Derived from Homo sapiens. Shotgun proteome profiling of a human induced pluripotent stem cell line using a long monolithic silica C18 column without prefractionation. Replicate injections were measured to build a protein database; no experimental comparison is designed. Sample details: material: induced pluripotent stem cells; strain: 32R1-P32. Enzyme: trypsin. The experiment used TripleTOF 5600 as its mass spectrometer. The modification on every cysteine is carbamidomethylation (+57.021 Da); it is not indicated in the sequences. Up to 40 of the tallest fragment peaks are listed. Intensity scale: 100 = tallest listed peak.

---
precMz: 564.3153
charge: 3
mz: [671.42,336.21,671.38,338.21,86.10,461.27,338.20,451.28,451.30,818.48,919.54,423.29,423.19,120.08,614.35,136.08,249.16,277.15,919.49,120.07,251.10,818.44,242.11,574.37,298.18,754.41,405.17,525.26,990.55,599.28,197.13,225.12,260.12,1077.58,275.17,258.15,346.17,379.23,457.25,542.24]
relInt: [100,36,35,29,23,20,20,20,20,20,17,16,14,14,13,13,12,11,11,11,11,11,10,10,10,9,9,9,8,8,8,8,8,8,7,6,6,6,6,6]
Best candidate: (pyro)-QILLYSATFPLSVQK (very strong)
Explained intensity: 62% | Bonds covered: 10 of 14 | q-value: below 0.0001 | From protein: Probable ATP-dependent RNA helicase DDX6 (DDX6, P26196) | Protein's organism: Homo sapiens | Observed mass: 1689.924 Da | Order not shown by the fragments: Q1-I2, P10-L11, S12-V13, Q14-K15
What each peak is:
86.10  L/I immonium
120.08  F immonium
136.08  Y immonium
197.13  a2
225.12  b2
251.10  int YS
258.15  y2-NH3
275.17  y2
298.18  int PLS
336.21  y6^2
338.21  b3
346.17  int TFP
451.30  b4
461.27  y4
614.35  b5
671.42  y6
754.41  b7-H2O
818.48  y7
919.54  y8
990.55  y9
1077.58  y10